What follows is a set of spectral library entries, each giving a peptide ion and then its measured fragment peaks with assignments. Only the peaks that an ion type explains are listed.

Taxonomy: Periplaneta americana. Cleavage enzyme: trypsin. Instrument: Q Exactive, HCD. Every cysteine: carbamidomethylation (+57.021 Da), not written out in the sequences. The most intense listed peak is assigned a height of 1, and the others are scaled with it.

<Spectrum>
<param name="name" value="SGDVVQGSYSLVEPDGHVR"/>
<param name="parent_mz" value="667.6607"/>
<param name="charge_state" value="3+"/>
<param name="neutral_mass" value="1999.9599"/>
<mass>1108.557 1021.527 908.465 809.395 791.382 763.872 680.347 583.294 468.268 458.227 396.194 359.157 340.678 331.161 274.189 260.088 145.061 136.076</mass>
<rel>0.227 0.177 0.459 0.576 0.068 0.094 1.000 0.049 0.418 0.075 0.080 0.268 0.051 0.210 0.071 0.772 0.060 0.108</rel>
<annotation>"y10" "y9" "y8" "y7" "y7-H2O" "y14-NH3 2+" "y6" "y5" "y4" "b5" "y7-H2O 2+" "b4" "y6 2+" "a4" "y2" "b3" "b2" "imm(Y)"</annotation>
</Spectrum>
Assignment confidence: secure

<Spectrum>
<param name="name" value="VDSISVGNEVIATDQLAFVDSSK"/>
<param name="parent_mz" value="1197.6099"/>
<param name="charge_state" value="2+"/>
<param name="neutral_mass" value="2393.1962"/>
<mass>1493.786 1394.726 1281.634 1210.589 1109.539 901.422 753.375 682.337 535.272 484.242 436.202 397.209 321.178 302.135 284.123 234.145</mass>
<rel>0.161 0.874 1.000 0.402 0.181 0.140 0.453 0.534 0.325 0.155 0.451 0.136 0.130 0.203 0.180 0.113</rel>
<annotation>"y14" "y13" "y12" "y11" "y10" "b9" "y7" "y6" "y5" "b5-H2O" "y4" "b4-H2O" "y3" "b3" "b3-H2O" "y2"</annotation>
</Spectrum>
Assignment confidence: secure